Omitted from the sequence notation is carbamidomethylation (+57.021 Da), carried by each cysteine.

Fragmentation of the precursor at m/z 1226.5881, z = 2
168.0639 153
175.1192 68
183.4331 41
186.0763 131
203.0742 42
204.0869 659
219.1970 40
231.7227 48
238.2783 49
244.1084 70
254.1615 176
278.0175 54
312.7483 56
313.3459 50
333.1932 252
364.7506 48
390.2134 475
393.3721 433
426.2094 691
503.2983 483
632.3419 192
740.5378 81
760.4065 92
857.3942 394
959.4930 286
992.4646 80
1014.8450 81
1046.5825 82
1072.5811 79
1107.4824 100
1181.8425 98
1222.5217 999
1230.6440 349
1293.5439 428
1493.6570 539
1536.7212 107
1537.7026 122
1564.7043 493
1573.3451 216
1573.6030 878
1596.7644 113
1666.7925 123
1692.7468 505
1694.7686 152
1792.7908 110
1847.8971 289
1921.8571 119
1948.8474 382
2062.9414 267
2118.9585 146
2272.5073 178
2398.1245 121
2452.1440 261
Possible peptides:
1) RPGDCATVYSDASLAQQELGWK | 0.99
Mods: only the fixed ones
Elemental formula: C105H162N30O36S
Monoisotopic mass: 2451.1489 Da
Precursor error: +5.2 ppm
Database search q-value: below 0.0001
From protein: UDP-glucose 4-epimerase (G4VEM1)
Residues: 298-319
Organism: Schistosoma mansoni
Measured neutral mass: 2451.162 Da
Order not fixed by the main ion series: R1-P2, G3-D4, C5-V8, Y9-S10, W21-K22
Ion assignments:
y2 333.1932
y3 390.2134
y4 503.2983
y5 632.3419
y6 760.4065
y8 959.4930
y9 1072.5811
y11 1230.6440
b2 254.1615
b4 426.2094
b8 857.3942
b10 1107.4824
b11 1222.5217
b12 1293.5439
b14 1493.6570
b15 1564.7043
b16 1692.7468
b19 2062.9414
prec 2452.1440
internal-GW 244.1084

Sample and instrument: The sample material stems from Schistosoma mansoni. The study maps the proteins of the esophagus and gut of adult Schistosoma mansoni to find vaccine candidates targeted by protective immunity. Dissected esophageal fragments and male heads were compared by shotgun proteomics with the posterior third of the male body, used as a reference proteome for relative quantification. Sample details: material: esophageal fragment; time: adult, 45 days after mouse infection. Protease: trypsin.